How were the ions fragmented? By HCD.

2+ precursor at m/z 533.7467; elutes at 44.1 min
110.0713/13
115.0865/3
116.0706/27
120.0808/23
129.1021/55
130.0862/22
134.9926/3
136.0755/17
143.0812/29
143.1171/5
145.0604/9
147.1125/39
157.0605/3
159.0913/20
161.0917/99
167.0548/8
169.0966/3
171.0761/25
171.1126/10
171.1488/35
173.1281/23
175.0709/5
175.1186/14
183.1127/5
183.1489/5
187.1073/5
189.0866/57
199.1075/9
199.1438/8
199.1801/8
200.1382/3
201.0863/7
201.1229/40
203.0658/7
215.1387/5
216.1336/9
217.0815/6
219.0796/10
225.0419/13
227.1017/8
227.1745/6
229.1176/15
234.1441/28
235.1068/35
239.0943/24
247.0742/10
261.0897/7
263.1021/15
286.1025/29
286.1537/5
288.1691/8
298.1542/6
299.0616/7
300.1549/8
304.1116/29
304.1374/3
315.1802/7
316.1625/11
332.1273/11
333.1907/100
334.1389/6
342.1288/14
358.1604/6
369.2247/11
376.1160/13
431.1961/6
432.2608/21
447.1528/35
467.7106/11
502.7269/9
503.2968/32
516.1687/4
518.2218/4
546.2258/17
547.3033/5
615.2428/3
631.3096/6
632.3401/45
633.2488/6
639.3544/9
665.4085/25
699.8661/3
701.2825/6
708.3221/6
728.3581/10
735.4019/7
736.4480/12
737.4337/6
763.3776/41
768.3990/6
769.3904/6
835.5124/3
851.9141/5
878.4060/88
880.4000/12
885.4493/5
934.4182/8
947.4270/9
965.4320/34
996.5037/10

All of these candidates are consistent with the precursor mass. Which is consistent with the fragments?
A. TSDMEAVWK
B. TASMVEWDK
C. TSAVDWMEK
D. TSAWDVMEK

A
The b and y ion matches total 10 for A, 2 for B, 4 for C and 4 for D.

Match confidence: secure
Annotation:
ion	m/z
y1 +K	147.1125
y2 +W	333.1907
y3 +V	432.2608
y4 +A	503.2968
y5 +E	632.3401
y6 +M	763.3776
y7 +D	878.4060
y8 +S	965.4320
b2 +TS	189.0866
b3 +D	304.1116
y1-H2O	129.1021
y1-NH3	130.0862
y2-H2O	315.1802
y2-NH3	316.1625
y7-NH3²⁺	431.1961
y8-H2O	947.4270
b2-H2O	171.0761
b3-H2O	286.1025
a2	161.0917
internal-AV-CO	143.1171
internal-AV	171.1126
internal-SD-CO	175.0709
internal-EA	201.0863
internal-SD	203.0658
internal-DM-CO	219.0796
internal-DM	247.0742
internal-ME	261.0897
internal-VW	286.1537
internal-EAV	300.1549
internal-MEA	332.1273
internal-DME	376.1160
internal-DMEA	447.1528
immonium W	159.0913
Looks chimeric with: DFAAVEEVAPAKPPR/3 at m/z 532.95, with y1 175.1186, b2 263.1021, b3 334.1389, y3 369.2247, y6 665.4085, y7 736.4480, y8 835.5124